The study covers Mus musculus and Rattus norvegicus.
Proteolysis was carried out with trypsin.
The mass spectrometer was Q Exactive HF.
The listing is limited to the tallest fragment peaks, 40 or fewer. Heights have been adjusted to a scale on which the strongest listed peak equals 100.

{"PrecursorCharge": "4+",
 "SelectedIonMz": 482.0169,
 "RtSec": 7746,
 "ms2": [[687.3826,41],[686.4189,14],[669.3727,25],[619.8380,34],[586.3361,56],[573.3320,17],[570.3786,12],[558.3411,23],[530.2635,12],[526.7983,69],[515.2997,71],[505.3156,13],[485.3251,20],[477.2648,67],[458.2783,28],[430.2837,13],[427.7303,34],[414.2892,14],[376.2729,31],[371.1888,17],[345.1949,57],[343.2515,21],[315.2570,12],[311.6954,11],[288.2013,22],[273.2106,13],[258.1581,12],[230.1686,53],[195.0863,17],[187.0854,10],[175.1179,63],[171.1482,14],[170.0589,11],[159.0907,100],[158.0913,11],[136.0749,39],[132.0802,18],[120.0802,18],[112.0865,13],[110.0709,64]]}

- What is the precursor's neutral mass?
  Neutral mass: 1924.038 Da; formula: (m/z − 1.00728) × 4.

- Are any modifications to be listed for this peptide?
  Yes. To report: a TMT 6/10/11-plex tag on the N-terminus.

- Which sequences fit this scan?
  [TMT6plex]-DLGATWVVLGHSERR (very strong, 99%)

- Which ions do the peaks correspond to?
  175.1179 y1; 371.1888 y6++; 427.7303 y7++; 477.2648 y8++; 526.7983 y9++; 619.8380 y10++; 345.1949 b1; 458.2783 b2; 515.2997 b3; 586.3361 b4; 687.3826 b5; 158.0913 y1-NH3; 530.2635 y4-NH3; 669.3727 b5-H2O; 430.2837 a2; 558.3411 a4; 195.0863 int(GH); 110.0709 Imm-H; 112.0865 Imm-R-NH3; 159.0907 Imm-W; 230.1686 whole tag

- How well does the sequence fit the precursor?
  The deviation from the calculated m/z of 482.0193 is -5.0 ppm.

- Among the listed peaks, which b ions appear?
  b1, b2, b3, b4 and b5.